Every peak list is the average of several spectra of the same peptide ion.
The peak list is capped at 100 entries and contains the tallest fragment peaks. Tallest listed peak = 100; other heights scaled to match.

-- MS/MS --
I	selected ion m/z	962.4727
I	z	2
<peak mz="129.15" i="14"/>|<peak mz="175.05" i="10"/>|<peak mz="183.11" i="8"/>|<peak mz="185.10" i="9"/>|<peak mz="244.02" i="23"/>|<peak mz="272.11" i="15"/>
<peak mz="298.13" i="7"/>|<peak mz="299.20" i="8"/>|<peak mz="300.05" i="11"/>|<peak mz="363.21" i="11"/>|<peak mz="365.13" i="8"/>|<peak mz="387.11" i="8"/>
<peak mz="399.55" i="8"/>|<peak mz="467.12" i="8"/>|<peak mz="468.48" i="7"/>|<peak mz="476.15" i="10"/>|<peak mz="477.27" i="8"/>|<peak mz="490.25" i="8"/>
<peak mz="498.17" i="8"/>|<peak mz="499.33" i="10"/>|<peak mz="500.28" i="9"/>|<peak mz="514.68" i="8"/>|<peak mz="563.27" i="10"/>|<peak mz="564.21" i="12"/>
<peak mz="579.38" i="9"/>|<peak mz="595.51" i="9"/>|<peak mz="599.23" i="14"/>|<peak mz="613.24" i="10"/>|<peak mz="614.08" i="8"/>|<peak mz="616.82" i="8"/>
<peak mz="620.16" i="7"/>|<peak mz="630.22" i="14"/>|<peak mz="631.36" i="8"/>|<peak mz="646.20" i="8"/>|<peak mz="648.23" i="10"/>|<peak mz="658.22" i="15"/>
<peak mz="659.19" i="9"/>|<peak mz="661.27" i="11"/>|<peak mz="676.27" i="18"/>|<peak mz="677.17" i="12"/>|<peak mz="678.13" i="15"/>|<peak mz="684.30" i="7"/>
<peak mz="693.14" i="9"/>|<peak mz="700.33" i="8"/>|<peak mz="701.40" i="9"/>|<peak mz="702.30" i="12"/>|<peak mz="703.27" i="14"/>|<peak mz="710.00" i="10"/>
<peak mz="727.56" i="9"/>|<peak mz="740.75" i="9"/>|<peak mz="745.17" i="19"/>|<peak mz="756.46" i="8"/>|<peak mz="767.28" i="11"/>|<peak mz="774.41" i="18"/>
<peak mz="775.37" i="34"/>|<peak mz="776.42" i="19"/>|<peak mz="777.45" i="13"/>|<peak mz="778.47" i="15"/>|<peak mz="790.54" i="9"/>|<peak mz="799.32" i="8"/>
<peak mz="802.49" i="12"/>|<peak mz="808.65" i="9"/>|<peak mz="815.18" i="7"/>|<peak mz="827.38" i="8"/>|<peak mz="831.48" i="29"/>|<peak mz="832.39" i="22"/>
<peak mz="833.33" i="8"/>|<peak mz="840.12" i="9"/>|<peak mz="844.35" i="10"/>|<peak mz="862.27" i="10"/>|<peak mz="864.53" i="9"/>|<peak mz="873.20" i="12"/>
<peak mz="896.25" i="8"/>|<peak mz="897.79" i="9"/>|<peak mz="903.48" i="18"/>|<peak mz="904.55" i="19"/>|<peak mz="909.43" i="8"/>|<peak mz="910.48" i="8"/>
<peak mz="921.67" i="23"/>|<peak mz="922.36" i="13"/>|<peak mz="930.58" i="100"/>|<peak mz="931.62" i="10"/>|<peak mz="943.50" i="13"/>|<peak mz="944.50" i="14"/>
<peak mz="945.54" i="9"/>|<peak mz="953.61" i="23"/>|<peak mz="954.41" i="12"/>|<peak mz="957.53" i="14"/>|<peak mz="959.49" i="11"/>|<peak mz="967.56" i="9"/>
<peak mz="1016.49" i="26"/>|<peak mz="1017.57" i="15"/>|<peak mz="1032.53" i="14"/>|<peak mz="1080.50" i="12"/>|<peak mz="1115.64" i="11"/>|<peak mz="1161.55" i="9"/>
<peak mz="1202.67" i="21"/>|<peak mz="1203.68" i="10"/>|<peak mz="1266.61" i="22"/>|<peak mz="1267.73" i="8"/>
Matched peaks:
175.05,y1 +R
272.11,y2 +P
563.27,y4 +YK
620.16,y5 +G
767.28,y6 +M(+15.99)
967.56,y8 +TV
1080.50,y9 +L
1266.61,y11 +SV
702.30,y12^2 +H
244.02,b2 +DQ
658.22,b5 +YNH
745.17,b6 +S
844.35,b7 +V
1161.55,y10-H2O
630.22,a5
953.61,precursor-H2O^2
1267.73,y11 iso1
Leading candidate: DQYNHSVLTVM(+15.99)GYKPR
P(correct): 0.99
Monoisotopic mass: 1922.9309 Da
Intensity explained: 18%
Stretches of unproven order: D1-Q2, Y3-N4, T9-V10, Y13-K14

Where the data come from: Sample: Zea mays. The fragmentation method was HCD. Low-resolution MS/MS; allow 0.5 m/z on fragment masses.